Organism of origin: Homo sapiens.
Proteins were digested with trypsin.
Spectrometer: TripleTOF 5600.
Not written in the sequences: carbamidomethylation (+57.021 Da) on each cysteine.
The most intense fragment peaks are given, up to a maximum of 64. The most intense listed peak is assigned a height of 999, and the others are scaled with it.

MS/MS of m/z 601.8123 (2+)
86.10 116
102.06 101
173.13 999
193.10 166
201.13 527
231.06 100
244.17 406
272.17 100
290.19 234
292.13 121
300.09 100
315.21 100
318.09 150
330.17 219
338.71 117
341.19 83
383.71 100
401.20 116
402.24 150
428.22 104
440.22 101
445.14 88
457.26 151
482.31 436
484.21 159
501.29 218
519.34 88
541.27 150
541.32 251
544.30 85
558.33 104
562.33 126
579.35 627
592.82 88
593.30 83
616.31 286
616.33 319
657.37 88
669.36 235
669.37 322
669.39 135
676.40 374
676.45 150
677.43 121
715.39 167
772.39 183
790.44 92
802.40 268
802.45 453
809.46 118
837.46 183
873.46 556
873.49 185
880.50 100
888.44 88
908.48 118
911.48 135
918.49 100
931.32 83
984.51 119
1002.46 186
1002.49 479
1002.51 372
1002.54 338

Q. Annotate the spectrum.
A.
mz,ion
244.17,y2 +PK
315.21,y3 +A
402.24,y4 +S
501.29,y5 +V
616.33,y6 +D
715.39,y7 +V
802.45,y8 +S
873.46,y9 +A
1002.51,y10 +E
201.13,b2 +SI
330.17,b3 +E
401.20,b4 +A
888.44,b9
984.51,y10-H2O
173.13,a2
592.82,prec-H2O++
593.30,prec-NH3++
86.10,imm. L/I

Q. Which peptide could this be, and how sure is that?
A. SIEASVDVSAPK
ID confidence: 99%
Alternative assignments: -

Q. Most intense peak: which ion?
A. m/z 173.13 is due to a2, that is, the first 2 residues (SI), charge 1+, minus CO.

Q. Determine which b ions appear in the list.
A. b2, b3, b4 and b9.

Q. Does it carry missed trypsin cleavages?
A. None.

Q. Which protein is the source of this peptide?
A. Protein AHNAK2 (AHNAK2, Q8IVF2), residues 1181 to 1192.